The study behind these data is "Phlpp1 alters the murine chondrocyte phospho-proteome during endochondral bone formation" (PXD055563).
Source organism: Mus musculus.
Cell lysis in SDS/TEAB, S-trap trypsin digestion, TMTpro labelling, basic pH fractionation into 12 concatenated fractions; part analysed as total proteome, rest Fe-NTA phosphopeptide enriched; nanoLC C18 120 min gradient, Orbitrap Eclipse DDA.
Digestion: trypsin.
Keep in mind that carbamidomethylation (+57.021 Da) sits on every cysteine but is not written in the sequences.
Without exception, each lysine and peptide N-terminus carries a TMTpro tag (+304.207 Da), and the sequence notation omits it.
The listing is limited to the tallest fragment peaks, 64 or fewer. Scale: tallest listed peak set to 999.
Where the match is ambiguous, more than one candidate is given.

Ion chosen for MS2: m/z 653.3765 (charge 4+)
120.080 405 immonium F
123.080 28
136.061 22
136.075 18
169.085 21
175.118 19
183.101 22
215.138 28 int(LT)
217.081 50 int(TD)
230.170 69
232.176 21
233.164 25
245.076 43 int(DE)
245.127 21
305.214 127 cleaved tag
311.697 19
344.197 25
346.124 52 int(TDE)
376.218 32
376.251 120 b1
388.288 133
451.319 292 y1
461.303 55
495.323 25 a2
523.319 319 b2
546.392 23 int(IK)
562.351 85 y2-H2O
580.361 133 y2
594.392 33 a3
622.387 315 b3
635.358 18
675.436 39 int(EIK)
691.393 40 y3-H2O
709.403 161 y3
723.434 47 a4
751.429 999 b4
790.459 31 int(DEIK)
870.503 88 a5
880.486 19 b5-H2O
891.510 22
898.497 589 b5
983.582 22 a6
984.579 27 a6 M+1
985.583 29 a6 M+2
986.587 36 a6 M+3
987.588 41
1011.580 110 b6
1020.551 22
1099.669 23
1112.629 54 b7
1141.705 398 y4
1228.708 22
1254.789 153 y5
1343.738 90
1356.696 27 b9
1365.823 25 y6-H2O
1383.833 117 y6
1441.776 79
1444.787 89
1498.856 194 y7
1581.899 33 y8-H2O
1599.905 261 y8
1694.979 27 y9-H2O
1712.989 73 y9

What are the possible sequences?
AFVEFLTDEIKEEK
P(correct): 99%

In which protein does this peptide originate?
Complement component 1 Q subcomponent-binding protein, mitochondrial (C1qbp, O35658), residues 78 to 91.

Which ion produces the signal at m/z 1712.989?
That's y9 at m/z 1712.989, in other words the last 9 residues (LTDEIKEEK), charge 1+.